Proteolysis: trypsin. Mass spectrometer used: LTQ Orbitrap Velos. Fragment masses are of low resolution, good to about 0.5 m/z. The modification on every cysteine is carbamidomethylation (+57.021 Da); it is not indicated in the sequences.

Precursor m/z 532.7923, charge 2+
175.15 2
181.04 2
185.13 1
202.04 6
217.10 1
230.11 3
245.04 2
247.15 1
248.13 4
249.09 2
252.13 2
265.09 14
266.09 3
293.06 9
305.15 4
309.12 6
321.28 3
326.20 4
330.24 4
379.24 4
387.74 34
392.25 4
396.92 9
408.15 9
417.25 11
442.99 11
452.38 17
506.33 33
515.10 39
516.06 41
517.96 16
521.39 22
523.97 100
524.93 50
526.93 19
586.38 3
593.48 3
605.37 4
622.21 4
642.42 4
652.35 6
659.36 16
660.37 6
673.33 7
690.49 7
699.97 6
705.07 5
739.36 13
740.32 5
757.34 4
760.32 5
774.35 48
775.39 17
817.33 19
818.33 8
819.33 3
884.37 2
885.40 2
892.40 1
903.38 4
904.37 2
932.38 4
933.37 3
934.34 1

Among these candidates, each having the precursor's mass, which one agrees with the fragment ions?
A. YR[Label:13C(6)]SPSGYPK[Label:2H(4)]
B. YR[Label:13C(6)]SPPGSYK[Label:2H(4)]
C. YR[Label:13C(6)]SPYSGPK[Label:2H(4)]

The answer is YR[Label:13C(6)]SPYSGPK[Label:2H(4)], option C.

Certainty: 99%
Fragment ions:
| m/z | ion |
|---|---|
| 523.97 | precursor-H2O 2+ |
| 817.33 | b7 |
| 739.36 | y7 |
| 818.33 | b7 isotope |
| 673.33 | b5 |
| 309.12 | b2-NH3 |
| 652.35 | y6 |
| 740.32 | y7 isotope |
| 760.32 | b6 |
| 326.20 | b2 |
| 392.25 | y4 |
| 305.15 | y3 |
| 248.13 | y2 |
| 230.11 | y2-H2O |